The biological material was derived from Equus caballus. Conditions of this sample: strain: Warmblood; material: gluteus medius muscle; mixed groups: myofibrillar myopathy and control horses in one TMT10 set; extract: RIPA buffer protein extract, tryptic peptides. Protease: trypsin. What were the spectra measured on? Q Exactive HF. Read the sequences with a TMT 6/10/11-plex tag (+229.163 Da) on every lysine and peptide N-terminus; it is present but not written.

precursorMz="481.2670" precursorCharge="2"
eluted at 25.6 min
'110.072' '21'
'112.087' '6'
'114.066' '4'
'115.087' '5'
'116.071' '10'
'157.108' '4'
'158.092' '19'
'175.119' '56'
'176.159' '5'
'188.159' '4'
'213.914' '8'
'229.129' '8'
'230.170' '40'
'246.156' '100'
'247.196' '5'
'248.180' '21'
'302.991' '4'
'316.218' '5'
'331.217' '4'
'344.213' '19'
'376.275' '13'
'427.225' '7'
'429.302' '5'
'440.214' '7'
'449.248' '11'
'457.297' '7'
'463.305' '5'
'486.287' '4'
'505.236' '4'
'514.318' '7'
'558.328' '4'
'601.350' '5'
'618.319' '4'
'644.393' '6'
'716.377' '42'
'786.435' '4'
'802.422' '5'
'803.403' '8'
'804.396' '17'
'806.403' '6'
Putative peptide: NLGSDAR (confident)
Modifications: only the fixed ones | Elemental formula: C36[13C]4H69N12[15N]O14 | From protein: Titin (TTN, A0A5F5PKC5) | Species: Equus caballus | Order not shown by the fragments: none
Fragment ions:
112.087  imm. R-NH3
157.108  y1-H2O+
158.092  y1-NH3+
175.119  y1+
229.129  y2-NH3+
230.170  intact tag
246.156  y2+
316.218  a1+
344.213  b1+
429.302  a2+
457.297  b2+
505.236  y5+
514.318  b3+
601.350  b4+
618.319  y6+
716.377  b5+